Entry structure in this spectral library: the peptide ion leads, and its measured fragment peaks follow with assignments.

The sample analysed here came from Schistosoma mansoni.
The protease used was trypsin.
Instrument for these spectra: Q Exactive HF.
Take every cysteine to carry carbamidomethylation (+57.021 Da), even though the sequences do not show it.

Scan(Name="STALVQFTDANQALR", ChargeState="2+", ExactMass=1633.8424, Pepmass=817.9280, ms2=[
    (112.594, 2.7),
    (120.081, 4.3, "imm. F"),
    (129.102, 5.9),
    (147.112, 3.7),
    (157.133, 4.4, "int. AL-CO"),
    (158.092, 3.9, "y1-NH3"),
    (170.554, 3.0),
    (171.076, 13.6, "b2-H2O"),
    (171.488, 2.8),
    (175.118, 9.4, "y1"),
    (185.128, 6.4, "int. AL"),
    (198.587, 16.5),
    (212.538, 3.5),
    (222.681, 2.7),
    (228.133, 4.0, "int. VQ"),
    (234.992, 3.1),
    (240.134, 3.0),
    (242.113, 41.1, "b3-H2O"),
    (256.438, 2.7),
    (260.123, 27.8, "b3"),
    (270.145, 4.1),
    (272.086, 3.2),
    (274.760, 2.9),
    (281.598, 2.9),
    (288.228, 3.5),
    (303.385, 4.8),
    (305.793, 3.3),
    (325.437, 4.9),
    (325.659, 2.8),
    (345.212, 6.3, "a4"),
    (355.852, 3.2),
    (373.207, 23.5, "b4"),
    (386.457, 3.4),
    (460.277, 4.0),
    (485.237, 3.7),
    (588.332, 4.5),
    (601.343, 4.5, "y5"),
    (606.849, 5.0),
    (659.368, 7.8),
    (672.375, 29.0, "y6"),
    (787.404, 18.3, "y7"),
    (827.105, 5.9),
    (828.131, 5.4),
    (888.450, 39.1, "y8"),
    (943.167, 5.2),
    (958.819, 5.6),
    (1035.514, 74.9, "y9"),
    (1119.544, 6.4),
    (1145.570, 16.5, "y10-H2O"),
    (1146.547, 24.7, "y10-NH3"),
    (1163.578, 100.0, "y10"),
    (1262.639, 68.8, "y11")
])
Chance of being right: 0.99

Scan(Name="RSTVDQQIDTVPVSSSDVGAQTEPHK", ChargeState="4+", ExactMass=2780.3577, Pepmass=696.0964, ms2=[
    (197.128, 25.7, "int. VP"),
    (199.071, 6.6, "int. DT-H2O"),
    (217.082, 6.9, "int. DT"),
    (235.119, 9.6, "int. PH"),
    (240.098, 3.2),
    (244.092, 8.0, "int. DQ"),
    (270.144, 2.3),
    (284.157, 9.0, "int. PVS"),
    (298.139, 3.3),
    (312.155, 7.3),
    (345.188, 4.8, "b3"),
    (353.182, 2.9),
    (355.125, 3.5),
    (363.213, 5.4, "y3-H2O"),
    (381.223, 46.7, "y3"),
    (399.426, 4.9),
    (399.456, 5.2),
    (399.490, 5.0),
    (416.261, 3.0, "a4"),
    (423.186, 2.3),
    (440.214, 3.1),
    (444.255, 31.5, "b4"),
    (458.188, 2.5),
    (555.241, 3.4),
    (559.282, 50.4, "b5"),
    (573.250, 19.8, "int. PVSSSD"),
    (576.308, 6.6),
    (611.312, 11.5, "y5"),
    (672.316, 8.7),
    (687.339, 27.5, "b6"),
    (722.349, 3.1, "y6-NH3"),
    (739.370, 9.7, "y6"),
    (787.405, 12.1, "a7"),
    (798.381, 2.7),
    (810.406, 7.9, "y7"),
    (815.398, 100.0, "b7"),
    (849.417, 2.8, "y8-H2O"),
    (867.430, 73.9, "y8"),
    (900.492, 2.6, "a8"),
    (928.486, 13.9, "b8"),
    (966.500, 24.6, "y9"),
    (1006.511, 2.3),
    (1037.009, 2.3),
    (1043.511, 27.6, "b9"),
    (1081.515, 13.6, "y10"),
    (1100.535, 8.1),
    (1126.548, 29.4, "b10-H2O"),
    (1144.557, 12.0, "b10"),
    (1168.556, 17.5, "y11"),
    (1215.632, 15.6, "a11"),
    (1225.620, 3.4, "b11-H2O"),
    (1243.617, 14.6, "b11"),
    (1255.589, 19.4, "y12"),
    (1324.613, 2.7, "y13-H2O"),
    (1342.624, 65.3, "y13"),
    (1344.612, 4.8),
    (1538.739, 35.9, "y15"),
    (1540.760, 3.4),
    (1597.691, 7.8),
    (1597.933, 13.2),
    (1598.820, 2.9),
    (2105.363, 2.9),
    (2533.441, 3.5),
    (2696.672, 3.4)
])
Chance of being right: 0.99